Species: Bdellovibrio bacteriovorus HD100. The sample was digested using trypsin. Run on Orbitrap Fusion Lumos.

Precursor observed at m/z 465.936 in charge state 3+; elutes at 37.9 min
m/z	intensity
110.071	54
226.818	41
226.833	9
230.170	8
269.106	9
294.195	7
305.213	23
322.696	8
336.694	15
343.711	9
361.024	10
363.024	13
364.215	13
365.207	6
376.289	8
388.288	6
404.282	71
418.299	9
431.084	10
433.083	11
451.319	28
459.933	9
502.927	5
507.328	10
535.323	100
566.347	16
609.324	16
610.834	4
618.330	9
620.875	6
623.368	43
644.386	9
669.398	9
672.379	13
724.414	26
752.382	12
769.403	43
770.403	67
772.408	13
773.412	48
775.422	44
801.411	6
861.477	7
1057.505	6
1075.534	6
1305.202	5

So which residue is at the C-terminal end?
The residue is lysine (K).

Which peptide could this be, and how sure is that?
[TMTpro]-VMHTGDK[TMTpro] (0.99)

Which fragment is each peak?
110.071 -> immonium H, 269.106 -> int. MH, 305.213 -> tag ion, 336.694 -> b3^2+, 376.289 -> a1, 404.282 -> b1, 451.319 -> y1, 459.933 -> prec-18^3+, 507.328 -> a2, 535.323 -> b2, 566.347 -> y2, 623.368 -> y3, 644.386 -> a3, 672.379 -> b3, 724.414 -> y4, 861.477 -> y5

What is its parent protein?
Uncharacterized protein (Bd3708, Q6MH50), residues 152 to 158.